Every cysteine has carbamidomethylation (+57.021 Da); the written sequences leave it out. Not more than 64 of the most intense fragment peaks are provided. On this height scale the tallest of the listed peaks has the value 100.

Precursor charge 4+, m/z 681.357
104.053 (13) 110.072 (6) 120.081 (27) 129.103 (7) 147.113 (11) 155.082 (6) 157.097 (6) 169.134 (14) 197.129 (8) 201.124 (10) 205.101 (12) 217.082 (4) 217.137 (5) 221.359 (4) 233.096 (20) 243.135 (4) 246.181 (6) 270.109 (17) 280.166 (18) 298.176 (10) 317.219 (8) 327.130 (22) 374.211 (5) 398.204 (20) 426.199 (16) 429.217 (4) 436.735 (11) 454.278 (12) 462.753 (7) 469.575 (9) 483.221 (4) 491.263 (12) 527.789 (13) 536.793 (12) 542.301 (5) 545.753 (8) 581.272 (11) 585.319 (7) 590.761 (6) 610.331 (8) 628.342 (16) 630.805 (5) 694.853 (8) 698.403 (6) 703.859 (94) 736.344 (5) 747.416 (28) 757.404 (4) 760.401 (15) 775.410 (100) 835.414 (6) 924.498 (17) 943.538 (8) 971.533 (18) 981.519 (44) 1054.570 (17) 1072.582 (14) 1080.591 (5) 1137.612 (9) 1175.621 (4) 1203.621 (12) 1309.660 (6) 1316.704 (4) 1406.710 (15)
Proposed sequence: VRVEGSFPVTMLPGDGVGPELMHAVK
Estimated probability: 99%
Modified residues: none
Explained intensity: 91%
Protein: Isocitrate dehydrogenase [NAD] subunit beta, mitochondrial (IDH3B, O43837)
Location: 43-68
Species: Homo sapiens
Precursor neutral mass: 2721.399 Da
Order not fixed by the main ion series: V1-S6, G14-D15, P19-E20
Assignments: {"775.410": "b7", "703.859": "y14++", "981.519": "y9", "747.416": "a7", "120.081": "imm. F", "327.130": "internal PGDG", "233.096": "internal TM", "280.166": "internal PVT-H2O", "971.533": "b9", "1054.570": "b10-H2O", "924.498": "y8", "270.109": "internal PGD", "426.199": "internal PGDGV", "628.342": "b6", "1406.710": "y14", "760.401": "y15++", "1072.582": "b10", "169.134": "internal PV-CO", "104.053": "imm. M", "527.789": "b10-H2O++", "454.278": "y4", "1203.621": "b11", "536.793": "b10++", "491.263": "y9++", "205.101": "internal TM-CO", "436.735": "b8++", "147.113": "y1", "201.124": "internal VT", "298.176": "internal PVT", "1137.612": "y11", "469.575": "y14+++", "610.331": "b6-H2O", "197.129": "internal PV", "317.219": "y3", "943.538": "a9", "694.853": "y14-H2O++", "585.319": "y5", "462.753": "y8++", "129.103": "y1-H2O", "698.403": "y6", "246.181": "y2", "157.097": "internal GV", "155.082": "internal PG", "110.072": "imm. H", "1309.660": "y13", "542.301": "internal PVTML", "1080.591": "y10", "243.135": "internal EL", "483.221": "internal PGDGVG", "1175.621": "a11", "429.217": "internal PVTM", "1316.704": "b12", "757.404": "b7-H2O"}

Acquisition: Taxonomy: Homo sapiens. Sample details: material: kidney tissue; method: LC-MS/MS, Q Exactive HF. The peptide ions were fragmented by HCD.